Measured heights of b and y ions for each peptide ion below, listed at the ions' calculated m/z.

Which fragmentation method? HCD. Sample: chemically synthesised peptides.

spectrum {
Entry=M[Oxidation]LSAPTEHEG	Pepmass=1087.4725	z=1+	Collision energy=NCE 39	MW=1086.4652
Mass	INTENSITY	Annotation
261.1267	53	b2
342.1408	100	y3
348.1588	15	b3
471.1834	13	y4
669.2839	35	y6
740.3210	10	y7
827.3530	11	y8
}

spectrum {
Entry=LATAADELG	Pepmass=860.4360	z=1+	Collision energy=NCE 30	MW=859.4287
Mass	INTENSITY	Annotation
185.1284	56	b2
189.1234	20	y2
286.1761	71	b3
357.2133	63	b4
428.2504	48	b5
543.2773	62	b6
672.3199	100	b7
785.4039	28	b8
}

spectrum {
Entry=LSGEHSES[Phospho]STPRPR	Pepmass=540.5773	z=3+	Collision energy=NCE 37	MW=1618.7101
Mass	INTENSITY	Annotation
175.1190	48	y1
201.1234	100	b2
263.1664	28	y4^2+
272.1717	91	y2
313.6903	41	y5^2+
524.2463	45	b5
525.3256	32	y4
548.7428	26	y9^2+
}

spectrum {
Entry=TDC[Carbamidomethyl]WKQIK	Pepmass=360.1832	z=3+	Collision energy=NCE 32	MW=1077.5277
Mass	INTENSITY	Annotation
147.1128	100	y1
217.0819	9	b2
260.1969	28	y2
351.7185	10	y5^2+
377.1125	3	b3
388.2554	33	y3
431.7338	45	y6^2+
489.2473	30	y7^2+
516.3504	52	y4
702.4297	45	y5
}